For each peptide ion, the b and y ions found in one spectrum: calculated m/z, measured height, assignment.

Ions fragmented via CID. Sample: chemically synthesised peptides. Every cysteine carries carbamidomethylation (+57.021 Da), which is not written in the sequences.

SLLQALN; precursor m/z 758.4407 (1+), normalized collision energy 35
(314.207,3) (b3)
(442.266,6) (b4)
(445.241,8) (y4)
(513.303,28) (b5)
(558.325,10) (y5)
(626.387,100) (b6)

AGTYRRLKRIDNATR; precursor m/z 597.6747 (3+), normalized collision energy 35
(175.119,8) (y1)
(347.204,5) (y3)
(353.193,5) (b6^2)
(423.233,8) (y7^2)
(461.247,100) (y4)
(473.783,5) (b8^2)
(487.281,8) (y8^2)
(543.823,56) (y9^2)
(549.278,69) (b5)
(551.833,10) (b9^2)
(576.274,21) (y5)
(608.375,8) (b10^2)
(621.873,13) (y10^2)
(665.889,74) (b11^2)
(689.358,26) (y6)
(758.429,8) (b13^2)
(808.953,28) (b14^2)
(818.463,15) (b7)
(946.558,3) (b8)

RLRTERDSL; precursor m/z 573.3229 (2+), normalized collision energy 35
(264.174,2) (b4^2)
(270.192,5) (b2)
(406.746,57) (b6^2)
(426.294,9) (b3)
(438.730,7) (y7^2)
(464.260,100) (b7^2)
(490.262,29) (y4)
(495.272,16) (y8^2)
(507.776,59) (b8^2)
(527.341,7) (b4)
(619.305,3) (y5)
(656.384,10) (b5)
(720.352,9) (y6)
(876.453,5) (y7)
(989.537,7) (y8)

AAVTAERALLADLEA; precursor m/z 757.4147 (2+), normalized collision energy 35
(219.098,2) (y2)
(332.182,6) (y3)
(414.235,2) (b5)
(447.209,22) (y4)
(498.795,7) (b10^2)
(518.246,23) (y5)
(534.314,7) (b11^2)
(543.277,3) (b6)
(591.828,26) (b12^2)
(631.330,31) (y6)
(648.370,28) (b13^2)
(686.378,2) (y13^2)
(699.378,11) (b7)
(712.891,76) (b14^2)
(744.414,4) (y7)
(770.416,8) (b8)
(815.451,2) (y8)
(883.500,64) (b9)
(971.552,2) (y9)
(996.584,80) (b10)
(1067.621,100) (b11)
(1100.595,2) (y10)
(1182.648,25) (b12)
(1295.732,17) (b13)

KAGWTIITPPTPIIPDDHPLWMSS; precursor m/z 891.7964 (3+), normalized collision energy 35
(324.122,6) (y3)
(429.202,2) (y7^2)
(443.240,2) (b4)
(510.202,4) (y4)
(533.308,3) (b10^2)
(544.288,3) (b5)
(583.832,8) (b11^2)
(592.756,47) (y10^2)
(623.286,13) (y5)
(632.358,8) (b12^2)
(649.298,15) (y11^2)
(657.372,9) (b6)
(688.900,35) (b13^2)
(705.840,2) (y12^2)
(720.339,10) (y6)
(745.443,95) (b14^2)
(754.366,64) (y13^2)
(770.456,23) (b7)
(804.890,3) (y14^2)
(851.482,15) (b16^2)
(853.416,7) (y15^2)
(857.397,30) (y7)
(871.504,53) (b8)
(901.943,15) (y16^2)
(952.467,19) (y17^2)
(968.556,5) (b9)
(972.424,4) (y8)
(977.525,3) (b18^2)
(1009.009,2) (y18^2)
(1026.052,1) (b19^2)
(1065.609,5) (b10)
(1082.594,16) (b20^2)
(1087.451,5) (y9)
(1116.074,3) (y20^2)
(1166.657,43) (b11)
(1175.633,48) (b21^2)
(1184.504,100) (y10)
(1209.114,1) (y21^2)
(1241.154,53) (b22^2)
(1297.588,14) (y11)
(1376.794,5) (b13)
(1410.672,4) (y12)
(1489.878,13) (b14)
(1507.725,5) (y13)

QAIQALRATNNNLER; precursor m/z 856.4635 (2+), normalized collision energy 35
(304.162,8) (y2)
(313.187,12) (b3)
(417.246,8) (y3)
(477.280,4) (b9^2)
(512.283,4) (b5)
(531.289,12) (y4)
(600.826,8) (y10^2)
(625.367,4) (b6)
(636.344,20) (y11^2)
(645.331,16) (y5)
(648.344,8) (b12^2)
(700.374,16) (y12^2)
(704.886,4) (b13^2)
(756.916,16) (y13^2)
(759.374,28) (y6)
(769.408,8) (b14^2)
(781.468,32) (b7)
(792.434,20) (y14^2)
(860.422,12) (y7)
(931.459,92) (y8)
(953.553,16) (b9)
(1067.596,20) (b10)
(1181.639,16) (b11)
(1295.682,20) (b12)
(1408.766,16) (b13)
(1537.808,100) (b14)

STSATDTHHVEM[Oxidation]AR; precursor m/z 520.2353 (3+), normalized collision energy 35
(189.087,5) (b2)
(379.684,2) (y6^2)
(448.204,2) (b5)
(498.738,20) (y8^2)
(556.251,5) (y9^2)
(606.775,15) (y10^2)
(642.294,15) (y11^2)
(685.810,100) (y12^2)

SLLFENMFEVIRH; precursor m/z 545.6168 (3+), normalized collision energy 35
(201.123,6) (b2)
(314.207,3) (b3)
(461.276,1) (b4)
(523.266,4) (y8^2)
(524.330,2) (y4)
(587.787,5) (y9^2)
(661.322,39) (y10^2)
(717.864,100) (y11^2)
(740.387,2) (b12^2)